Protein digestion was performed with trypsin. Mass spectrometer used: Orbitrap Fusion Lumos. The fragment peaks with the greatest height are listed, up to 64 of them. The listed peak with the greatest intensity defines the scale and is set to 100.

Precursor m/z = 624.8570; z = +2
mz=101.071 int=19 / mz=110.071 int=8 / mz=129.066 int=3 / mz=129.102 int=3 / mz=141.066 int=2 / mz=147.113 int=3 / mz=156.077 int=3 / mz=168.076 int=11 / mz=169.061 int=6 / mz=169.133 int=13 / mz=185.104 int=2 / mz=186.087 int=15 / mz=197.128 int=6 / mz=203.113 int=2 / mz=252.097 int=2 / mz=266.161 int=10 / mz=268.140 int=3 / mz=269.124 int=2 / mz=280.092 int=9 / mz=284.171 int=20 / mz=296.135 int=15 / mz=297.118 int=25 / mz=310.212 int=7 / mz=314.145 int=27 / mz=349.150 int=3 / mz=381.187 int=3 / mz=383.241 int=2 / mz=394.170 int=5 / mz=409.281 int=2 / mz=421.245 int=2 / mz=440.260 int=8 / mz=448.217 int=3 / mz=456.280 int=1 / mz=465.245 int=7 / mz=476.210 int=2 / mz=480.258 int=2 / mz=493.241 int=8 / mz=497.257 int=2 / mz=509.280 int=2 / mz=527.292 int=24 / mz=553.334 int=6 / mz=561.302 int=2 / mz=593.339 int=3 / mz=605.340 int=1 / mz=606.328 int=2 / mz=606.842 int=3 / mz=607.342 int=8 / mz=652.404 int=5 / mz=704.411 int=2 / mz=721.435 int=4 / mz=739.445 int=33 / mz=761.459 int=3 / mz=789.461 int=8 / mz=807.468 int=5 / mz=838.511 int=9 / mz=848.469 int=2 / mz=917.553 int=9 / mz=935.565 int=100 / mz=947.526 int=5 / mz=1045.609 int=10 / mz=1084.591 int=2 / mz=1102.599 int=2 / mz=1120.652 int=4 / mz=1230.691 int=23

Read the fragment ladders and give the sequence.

The precursor m/z of 624.8570 at charge 2+ translates to a neutral mass of 1247.699 Da.

Here is the y series, read from the C-terminus and starting from water plus a proton (19.018):
y1 147.113: +128.095 = K
y2 284.171: +137.058 = H
y3 383.241: +99.070 = V
y4 440.260: +57.019 = G
y5 527.292: +87.032 = S
y7 739.445: +212.153 = a mass that would fit L/I + V
y8 838.511: +99.066 = V
y9 935.565: +97.054 = P
y11 1120.652: +185.087 = a mass that would fit A + N, or G + Q
Gap from the last y ion to MH+: 128.05 = Q

b ions, from the N-terminus, starting at a proton (1.007):
b2 186.087: +185.080 = a mass that would fit A + N, or G + Q
b3 314.145: +128.058 = Q
b(n) 1102.599: +788.454 = a gap of unknown composition
Final b -> MH+ less water: 128.10 = K

From b 186.087, y 1120.652 and the neutral mass: 57.03 = G

Reading, N- to C-terminus: QGQPV{212.153}SGVHK (unresolved stretches are given as masses).

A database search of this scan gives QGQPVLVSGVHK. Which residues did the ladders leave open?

LV accounts for the 212.153 gap (calc. 212.152).
Calculated mass 1247.699 Da; observed 1247.699 Da.

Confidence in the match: 0.99
Fragment annotation:
a(1)+ 101.071
immonium H 110.071
y(1)-H2O+ 129.102
y(1)+ 147.113
b(2)-H2O+ 168.076
b(2)-NH3+ 169.061
int PV-CO 169.133
b(2)+ 186.087
int PV 197.128
y(2)-H2O+ 266.161
y(2)+ 284.171
b(3)-H2O+ 296.135
b(3)-NH3+ 297.118
int PVL 310.212
b(3)+ 314.145
int SGVH 381.187
y(3)+ 383.241
b(4)-NH3+ 394.170
int PVLV 409.281
y(4)+ 440.260
b(5)-NH3+ 493.241
y(5)-H2O+ 509.280
y(5)+ 527.292
int PVLVSG 553.334
b(6)-H2O+ 605.340
b(6)-NH3+ 606.328
b(7)-H2O+ 704.411
y(7)-H2O+ 721.435
y(7)+ 739.445
y(8)+ 838.511
y(9)-H2O+ 917.553
y(9)+ 935.565
b(10)-H2O+ 947.526
y(10)-H2O+ 1045.609
b(11)-H2O+ 1084.591
b(11)+ 1102.599
y(11)+ 1120.652